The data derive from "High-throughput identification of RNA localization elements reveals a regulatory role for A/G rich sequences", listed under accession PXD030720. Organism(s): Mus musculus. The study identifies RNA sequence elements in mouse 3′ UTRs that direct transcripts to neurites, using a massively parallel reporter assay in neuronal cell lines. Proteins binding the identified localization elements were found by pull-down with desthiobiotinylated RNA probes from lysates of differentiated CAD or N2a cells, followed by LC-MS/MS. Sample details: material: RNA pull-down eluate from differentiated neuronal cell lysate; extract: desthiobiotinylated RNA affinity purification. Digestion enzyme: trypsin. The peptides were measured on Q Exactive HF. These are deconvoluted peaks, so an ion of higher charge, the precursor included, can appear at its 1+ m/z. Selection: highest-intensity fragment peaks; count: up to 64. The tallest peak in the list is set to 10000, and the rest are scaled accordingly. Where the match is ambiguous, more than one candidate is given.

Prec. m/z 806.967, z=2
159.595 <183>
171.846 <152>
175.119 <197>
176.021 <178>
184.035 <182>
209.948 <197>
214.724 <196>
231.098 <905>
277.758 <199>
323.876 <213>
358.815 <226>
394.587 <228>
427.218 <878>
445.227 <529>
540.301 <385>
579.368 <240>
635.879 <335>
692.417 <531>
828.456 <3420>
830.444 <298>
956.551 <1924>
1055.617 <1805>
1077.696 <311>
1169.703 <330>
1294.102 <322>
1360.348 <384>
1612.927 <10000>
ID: TEITIVKPQESVLR
Confidence: 0.90
Monoisotopic mass: 1611.9196 Da
Matched intensity: 81%
Organism: Mus musculus
Ion assignments:
y1: 175.119
b2: 231.098
b4-H2O: 427.218
b4: 445.227
b5-H2O: 540.301
y7: 828.456
y8: 956.551
y9: 1055.617
p: 1612.927